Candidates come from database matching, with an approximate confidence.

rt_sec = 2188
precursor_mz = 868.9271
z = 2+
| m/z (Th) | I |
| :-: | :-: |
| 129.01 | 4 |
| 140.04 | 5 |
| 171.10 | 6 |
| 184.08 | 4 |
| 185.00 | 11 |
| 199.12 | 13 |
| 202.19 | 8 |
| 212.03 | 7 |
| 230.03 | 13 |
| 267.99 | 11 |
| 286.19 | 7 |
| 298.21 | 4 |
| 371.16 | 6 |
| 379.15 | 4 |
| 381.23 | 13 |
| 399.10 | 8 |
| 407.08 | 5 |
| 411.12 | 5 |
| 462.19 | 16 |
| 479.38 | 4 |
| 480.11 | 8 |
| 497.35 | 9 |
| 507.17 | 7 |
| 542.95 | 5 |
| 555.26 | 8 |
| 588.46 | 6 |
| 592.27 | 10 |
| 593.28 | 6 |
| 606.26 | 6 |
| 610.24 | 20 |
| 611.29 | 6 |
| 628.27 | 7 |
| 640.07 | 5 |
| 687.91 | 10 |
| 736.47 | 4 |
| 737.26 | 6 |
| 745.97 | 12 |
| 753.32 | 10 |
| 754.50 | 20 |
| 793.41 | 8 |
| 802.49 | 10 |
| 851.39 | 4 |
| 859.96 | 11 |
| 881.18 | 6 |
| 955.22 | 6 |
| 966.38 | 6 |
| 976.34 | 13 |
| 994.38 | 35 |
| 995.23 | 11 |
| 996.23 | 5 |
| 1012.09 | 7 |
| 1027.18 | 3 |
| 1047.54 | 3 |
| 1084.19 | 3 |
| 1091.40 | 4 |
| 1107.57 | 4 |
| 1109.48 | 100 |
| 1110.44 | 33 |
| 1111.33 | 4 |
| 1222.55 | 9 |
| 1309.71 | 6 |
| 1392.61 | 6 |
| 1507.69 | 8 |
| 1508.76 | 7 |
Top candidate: QTPTSLPGSPSSSHGSLP 0.90
Calculated mass: 1735.8377 Da; Intensity explained: 57%; Bond coverage: 6 of 17; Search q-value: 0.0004; From protein: Interleukin-34 (Il34, Q8R1R4); Organism: Mus musculus; Residues whose order the peaks leave open: Q1-T2, P3-T4, P7-G8, S9-P10, S11-P18
Peak identities: 955.22 y(10), 1109.48 y(12), 555.26 y(12)(2+), 1222.55 y(13), 1309.71 y(14), 1507.69 y(16), 230.03 b(2), 628.27 b(6), 966.38 b(10), 298.21 y(3)-H2O, 753.32 y(8)-H2O, 994.38 y(11)-H2O, 1091.40 y(12)-H2O, 1392.61 y(15)-H2O, 212.03 b(2)-H2O, 411.12 b(4)-NH3, 497.35 b(5)-H2O, 610.24 b(6)-H2O, 851.39 b(9)-H2O, 802.49 b(17)-H2O(2+), 202.19 a(2), 754.50 y(16)(2+) or a(8), 859.96 precursor-H2O(2+), 995.23 y(11)-H2O M+1, 1110.44 y(12) M+1

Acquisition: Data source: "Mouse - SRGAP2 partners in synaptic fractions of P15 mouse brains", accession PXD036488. The sample was sourced from Mus musculus. The proteins underwent trypsin digestion. The mass spectrometer used was Orbitrap Fusion, with HCD as the fragmentation method. Fragments were measured at unit resolution, so match them within 0.5 m/z.